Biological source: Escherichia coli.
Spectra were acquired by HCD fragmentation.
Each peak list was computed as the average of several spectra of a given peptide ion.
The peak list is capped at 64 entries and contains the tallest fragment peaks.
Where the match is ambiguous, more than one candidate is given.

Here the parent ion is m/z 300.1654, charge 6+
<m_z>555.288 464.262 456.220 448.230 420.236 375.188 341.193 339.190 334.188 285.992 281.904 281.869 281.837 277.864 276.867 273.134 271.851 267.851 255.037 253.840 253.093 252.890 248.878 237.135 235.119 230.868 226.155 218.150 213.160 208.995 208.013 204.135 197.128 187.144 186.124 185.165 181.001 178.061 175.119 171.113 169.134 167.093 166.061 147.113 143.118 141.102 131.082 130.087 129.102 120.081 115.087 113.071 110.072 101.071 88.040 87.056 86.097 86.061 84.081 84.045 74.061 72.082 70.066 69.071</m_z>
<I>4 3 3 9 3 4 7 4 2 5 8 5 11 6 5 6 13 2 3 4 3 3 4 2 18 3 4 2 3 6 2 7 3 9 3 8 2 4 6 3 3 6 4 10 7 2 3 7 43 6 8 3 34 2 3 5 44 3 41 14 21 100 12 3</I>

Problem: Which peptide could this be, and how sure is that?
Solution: TKPHVNVGTIGHVDHGK
ID confidence: confident, 99%

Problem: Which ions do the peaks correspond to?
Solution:
- Imm-V, 72.08
- Imm-L/I, 86.10
- y(1)-H2O, 129.10
- Imm-K-NH3, 84.08
- Imm-H, 110.07
- y(1) 2+, 74.06
- int. PH, 235.12
- Imm-P, 70.07
- y(1), 147.11
- int. PHVN, 448.23
- y(2), 204.14
- y(3), 341.19
- y(1)-NH3, 130.09
- int. IG-CO, 143.12
- Imm-N, 87.06
- int. KP, 226.16
- y(7) 2+, 375.19
- b(6) 2+, 339.19
- y(5), 555.29
- int. DH, 253.09
- b(4), 464.26
- y(4), 456.22
- y(2)-H2O, 186.12
- int. IG, 171.11
- Imm-D, 88.04
- int. PHV, 334.19
- int. HV, 237.14

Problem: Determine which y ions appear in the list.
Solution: y1, y2, y3, y4, y5 and y7.

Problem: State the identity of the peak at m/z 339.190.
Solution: The ion at m/z 339.190 is b(6) 2+, corresponding to the first 6 residues (TKPHVN), charge 2+.

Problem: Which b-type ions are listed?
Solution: b4 and b6.